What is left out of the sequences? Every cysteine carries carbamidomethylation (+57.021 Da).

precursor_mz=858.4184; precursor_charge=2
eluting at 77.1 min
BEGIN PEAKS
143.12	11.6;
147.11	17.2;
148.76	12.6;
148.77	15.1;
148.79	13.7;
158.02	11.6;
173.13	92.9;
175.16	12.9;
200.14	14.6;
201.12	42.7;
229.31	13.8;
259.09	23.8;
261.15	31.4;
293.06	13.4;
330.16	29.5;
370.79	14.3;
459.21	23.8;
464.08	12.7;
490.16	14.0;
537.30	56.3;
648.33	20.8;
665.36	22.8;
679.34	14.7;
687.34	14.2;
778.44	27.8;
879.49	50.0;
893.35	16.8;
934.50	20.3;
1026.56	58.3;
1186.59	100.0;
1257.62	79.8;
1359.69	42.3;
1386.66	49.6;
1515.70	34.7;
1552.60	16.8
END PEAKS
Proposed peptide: SIEEACFTLQYLNK, 99%
Mods: only the fixed ones
Elemental formula: C76H118N18O25S
Calculated mass: 1714.8236 Da
Share of listed intensity explained: 74%
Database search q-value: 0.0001
Organism: Homo sapiens
Identified fragments:
BEGIN PEAKS
143.12	11.6 "none";
147.11	17.2 "y1";
148.76	12.6 "none";
148.77	15.1 "none";
148.79	13.7 "none";
158.02	11.6 "none";
173.13	92.9 "a2";
175.16	12.9 "none";
200.14	14.6 "none";
201.12	42.7 "b2";
229.31	13.8 "none";
259.09	23.8 "EE internal";
261.15	31.4 "y2";
293.06	13.4 "none";
330.16	29.5 "b3";
370.79	14.3 "none";
459.21	23.8 "b4";
464.08	12.7 "none";
490.16	14.0 "EEAC internal";
537.30	56.3 "y4";
648.33	20.8 "y5-NH3";
665.36	22.8 "y5";
679.34	14.7 "none";
687.34	14.2 "none";
778.44	27.8 "y6";
879.49	50.0 "y7";
893.35	16.8 "none";
934.50	20.3 "none";
1026.56	58.3 "y8";
1186.59	100.0 "y9";
1257.62	79.8 "y10";
1359.69	42.3 "none";
1386.66	49.6 "y11";
1515.70	34.7 "y12";
1552.60	16.8 "none"
END PEAKS

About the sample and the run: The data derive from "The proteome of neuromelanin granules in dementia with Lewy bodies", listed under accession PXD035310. Sample origin: Homo sapiens. Proteins were proteolysed with trypsin. MS/MS on Orbitrap Fusion Lumos, fragmentation by HCD.